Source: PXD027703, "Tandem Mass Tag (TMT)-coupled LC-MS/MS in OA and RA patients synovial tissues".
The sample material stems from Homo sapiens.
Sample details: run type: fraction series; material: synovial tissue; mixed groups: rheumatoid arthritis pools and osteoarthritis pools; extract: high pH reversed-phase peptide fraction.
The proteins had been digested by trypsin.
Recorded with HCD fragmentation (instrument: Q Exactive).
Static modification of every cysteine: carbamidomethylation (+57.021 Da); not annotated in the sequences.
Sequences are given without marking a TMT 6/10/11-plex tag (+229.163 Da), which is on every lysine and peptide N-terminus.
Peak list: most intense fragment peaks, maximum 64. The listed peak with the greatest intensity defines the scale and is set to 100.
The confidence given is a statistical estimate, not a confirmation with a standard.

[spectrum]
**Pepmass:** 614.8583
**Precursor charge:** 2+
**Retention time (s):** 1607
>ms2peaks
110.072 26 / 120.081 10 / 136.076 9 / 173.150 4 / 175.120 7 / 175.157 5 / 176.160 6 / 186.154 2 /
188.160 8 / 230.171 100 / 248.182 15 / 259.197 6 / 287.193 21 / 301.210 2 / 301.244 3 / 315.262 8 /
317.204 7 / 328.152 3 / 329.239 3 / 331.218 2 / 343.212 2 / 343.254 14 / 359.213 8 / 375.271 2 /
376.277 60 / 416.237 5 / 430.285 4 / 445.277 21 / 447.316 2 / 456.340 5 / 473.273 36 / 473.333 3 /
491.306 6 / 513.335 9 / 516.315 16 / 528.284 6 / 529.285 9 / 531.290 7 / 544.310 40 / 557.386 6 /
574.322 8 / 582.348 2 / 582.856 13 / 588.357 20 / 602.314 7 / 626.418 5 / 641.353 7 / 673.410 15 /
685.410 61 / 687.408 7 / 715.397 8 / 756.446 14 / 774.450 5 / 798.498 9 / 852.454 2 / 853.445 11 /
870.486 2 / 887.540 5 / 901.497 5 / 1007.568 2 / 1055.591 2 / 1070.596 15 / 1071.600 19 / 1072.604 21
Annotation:
230.171,intact tag
259.197,a1
287.193,b1
343.212,y4++
376.277,y1
445.277,a2
473.273,b2
491.306,y2
516.315,a3
544.310,b3
588.357,y3
685.410,y4
756.446,y5
853.445,b6
Putative peptide: GWAPPDK
How sure: very strong
Lower-ranked matches: none in contention
Formula: C52[13C]8H91N11[15N]2O14
Backbone bonds with an ion: 6 of 6
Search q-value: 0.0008
Source protein: Metalloproteinase inhibitor 3 (TIMP3, P35625)
Precursor neutral mass: 1227.702 Da
Order not fixed by the main ion series: none